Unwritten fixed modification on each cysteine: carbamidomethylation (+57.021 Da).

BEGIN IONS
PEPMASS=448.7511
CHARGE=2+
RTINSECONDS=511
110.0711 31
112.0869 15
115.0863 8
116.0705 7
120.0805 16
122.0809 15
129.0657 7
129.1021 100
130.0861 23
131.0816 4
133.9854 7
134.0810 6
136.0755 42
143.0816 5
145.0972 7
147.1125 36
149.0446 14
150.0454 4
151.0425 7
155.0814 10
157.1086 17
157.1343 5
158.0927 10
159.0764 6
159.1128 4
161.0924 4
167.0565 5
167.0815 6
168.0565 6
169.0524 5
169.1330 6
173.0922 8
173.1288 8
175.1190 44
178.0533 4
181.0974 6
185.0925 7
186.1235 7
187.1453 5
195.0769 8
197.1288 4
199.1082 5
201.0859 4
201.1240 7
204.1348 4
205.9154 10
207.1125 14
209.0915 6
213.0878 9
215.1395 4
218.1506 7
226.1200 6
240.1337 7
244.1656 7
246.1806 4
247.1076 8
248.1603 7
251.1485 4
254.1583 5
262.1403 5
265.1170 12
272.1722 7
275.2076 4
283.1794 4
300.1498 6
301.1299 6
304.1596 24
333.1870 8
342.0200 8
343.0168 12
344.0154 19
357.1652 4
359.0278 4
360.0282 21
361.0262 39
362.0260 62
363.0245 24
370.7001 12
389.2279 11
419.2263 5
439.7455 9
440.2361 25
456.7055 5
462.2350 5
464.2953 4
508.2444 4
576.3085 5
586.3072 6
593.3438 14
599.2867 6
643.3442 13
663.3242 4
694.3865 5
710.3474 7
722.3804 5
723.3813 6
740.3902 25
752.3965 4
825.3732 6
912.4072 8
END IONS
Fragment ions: 112.0869 = R-17 immonium; 157.1086 = y1-18; 158.0927 = y1-17; 175.1190 = y1; 254.1583 = b2; 304.1596 = y2; 370.7001 = y6(2+); 439.7455 = precursor-18(2+); 440.2361 = precursor-17(2+); 464.2953 = b4; 576.3085 = b5-17; 593.3438 = b5; 643.3442 = y5; 694.3865 = a6; 722.3804 = b6; 740.3902 = y6
Top candidate: RPPLEER - 0.90
Elemental formula: C38H65N13O12
Calculated monoisotopic mass: 895.4876 Da
Bond coverage: 5 of 6
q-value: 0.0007
Order not fixed by the main ion series: P3-L4

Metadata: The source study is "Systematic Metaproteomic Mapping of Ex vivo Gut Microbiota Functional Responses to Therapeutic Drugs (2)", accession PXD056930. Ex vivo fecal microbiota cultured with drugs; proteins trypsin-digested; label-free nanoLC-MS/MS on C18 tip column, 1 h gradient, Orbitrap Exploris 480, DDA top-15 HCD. Sample conditions: organism: human gut metagenome; material: feces (ex vivo cultured gut microbiota). Digest: trypsin. MS/MS on Orbitrap Exploris 480, fragmentation by HCD.